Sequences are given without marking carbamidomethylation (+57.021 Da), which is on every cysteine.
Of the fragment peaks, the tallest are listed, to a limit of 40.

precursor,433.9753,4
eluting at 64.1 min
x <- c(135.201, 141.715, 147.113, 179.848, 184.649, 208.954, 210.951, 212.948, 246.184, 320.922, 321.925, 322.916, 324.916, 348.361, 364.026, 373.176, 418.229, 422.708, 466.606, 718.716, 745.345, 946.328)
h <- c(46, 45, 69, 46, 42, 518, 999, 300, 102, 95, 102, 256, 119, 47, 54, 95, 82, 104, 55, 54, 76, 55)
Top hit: HGHNVAEVMNLIGDVK
Conf.: fairly confident
Elemental formula: C74H121N23O23S
Monoisotopic mass: 1731.8726 Da
Precursor error: -0.3 ppm
Share of listed intensity explained: 16%
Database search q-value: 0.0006
Precursor neutral mass: 1731.872 Da
Residues the ladder does not order: H1-E7, M9-I12, G13-D14
Peak annotations: y1 147.113 | y2 246.184 | b7 2+ 373.176 | y4 418.229 | b8 2+ 422.708 | b7 745.345

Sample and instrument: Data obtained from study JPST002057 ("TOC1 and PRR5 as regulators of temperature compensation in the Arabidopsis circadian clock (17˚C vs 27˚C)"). Sample species: Arabidopsis thaliana. Proteolytic enzyme: trypsin. Spectra were recorded on Orbitrap Exploris 480 using HCD fragmentation.